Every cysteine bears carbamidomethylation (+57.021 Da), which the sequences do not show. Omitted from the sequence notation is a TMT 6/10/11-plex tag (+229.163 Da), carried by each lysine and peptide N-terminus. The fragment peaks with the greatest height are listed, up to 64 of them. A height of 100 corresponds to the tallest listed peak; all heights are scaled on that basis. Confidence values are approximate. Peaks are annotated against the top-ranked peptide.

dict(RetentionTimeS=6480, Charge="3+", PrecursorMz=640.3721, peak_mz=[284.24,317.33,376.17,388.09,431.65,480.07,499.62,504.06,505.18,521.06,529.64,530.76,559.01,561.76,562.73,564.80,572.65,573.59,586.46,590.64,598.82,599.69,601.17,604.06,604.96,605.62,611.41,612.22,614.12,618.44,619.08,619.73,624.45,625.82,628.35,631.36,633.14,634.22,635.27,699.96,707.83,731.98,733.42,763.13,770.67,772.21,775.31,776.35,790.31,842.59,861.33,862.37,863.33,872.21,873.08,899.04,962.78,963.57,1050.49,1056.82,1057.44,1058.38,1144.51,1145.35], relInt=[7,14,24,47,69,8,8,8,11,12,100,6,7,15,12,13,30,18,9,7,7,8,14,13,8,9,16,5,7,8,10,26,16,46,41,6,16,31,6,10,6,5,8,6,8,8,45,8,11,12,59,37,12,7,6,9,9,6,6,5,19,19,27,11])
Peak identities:
ion	m/z
y1 +K	376.17
y2 +Q	504.06
y5 +PSS	775.31
y5(2+)	388.09
y6 +S	862.37
y6(2+)	431.65
y8 +PV	1058.38
b5	790.31
b6 +A	861.33
b7(2+) +P	480.07
b8 +V	1057.44
b9 +S	1144.51
b9(2+)	572.65
b3-H2O	601.17
y8(2+) or b8(2+)	529.64
prec-H2O(3+)	634.22
y5+i	776.35
y6+i	863.33
b9+i	1145.35
Best candidate: YLLGNAPVSPSSQK (0.99)
Modifications: only the fixed ones
Molecular formula: C81[13C]8H145N19[15N]2O25
Monoisotopic mass: 1918.0930 Da
Error: +0.8 ppm
Share of listed intensity explained: 54%
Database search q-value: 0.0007
Protein match: Telomeric repeat-binding factor 2-interacting protein 1 (Terf2ip, Q91VL8)
Residues: 192-205
Observed mass: 1918.094 Da

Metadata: Species listed for the study: Homo sapiens and Mus musculus. Conditions of this sample: material: hippocampus; tmt channels: Ubqln2 knockout and wild type littermates mixed; method: TMT10-plex SPS-MS3, Orbitrap Fusion; fraction: 7. Digestion protease: trypsin. Fragmentation: CID. Low-resolution MS/MS; allow 0.5 m/z on fragment masses.